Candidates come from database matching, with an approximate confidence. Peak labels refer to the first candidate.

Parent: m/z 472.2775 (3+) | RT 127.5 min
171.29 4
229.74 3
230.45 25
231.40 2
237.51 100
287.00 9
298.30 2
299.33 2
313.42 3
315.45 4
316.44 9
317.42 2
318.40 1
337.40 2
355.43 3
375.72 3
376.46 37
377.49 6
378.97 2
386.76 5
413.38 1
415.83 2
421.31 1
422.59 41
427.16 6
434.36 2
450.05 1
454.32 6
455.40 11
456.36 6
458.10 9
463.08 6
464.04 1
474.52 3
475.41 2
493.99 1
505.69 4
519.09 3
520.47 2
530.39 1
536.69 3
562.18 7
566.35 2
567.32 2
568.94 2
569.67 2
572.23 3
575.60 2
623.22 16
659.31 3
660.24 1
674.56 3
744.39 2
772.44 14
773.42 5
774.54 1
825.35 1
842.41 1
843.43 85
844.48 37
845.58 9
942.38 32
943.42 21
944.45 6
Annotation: 376.46 (y1+); 237.51 (y2++); 287.00 (y3++); 378.97 (y5++); 623.22 (y9++); 171.29 (b2+); 659.31 (b6+); 772.44 (b7+); 386.76 (b7++); 843.43 (b8+); 422.59 (b8++); 942.38 (b9+); 455.40 (y2-H2O+); 377.49 (y1+ iso1); 660.24 (b6+ iso1); 773.42 (b7+ iso1); 844.48 (b8+ iso1); 943.42 (b9+ iso1)
Top candidate: AVIEDMLAVPK[TMT6plex]
Match confidence: very high, 99%
Runners-up: n/a
Modified residues: a TMT 6/10/11-plex tag on K11
Monoisotopic mass: 1413.8104 Da
From protein: Growth arrest-specific protein 1 (Gas1, Q01721)
Residues: 201-211
Order taken from the database: A1-V2, I3-M6

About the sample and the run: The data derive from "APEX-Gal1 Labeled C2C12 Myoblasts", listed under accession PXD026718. organism=Mus musculus. Experimental condition: strain: C2C12; material: myoblast cells; treatment: APEX-galectin-1 proximity labeling; extract: streptavidin enrichment of biotinylated proteins. Proteins were cut into peptides with trypsin. Tandem mass spectra were obtained on Orbitrap Fusion by means of CID fragmentation. The fragment scans are low resolution (about ±0.5 m/z).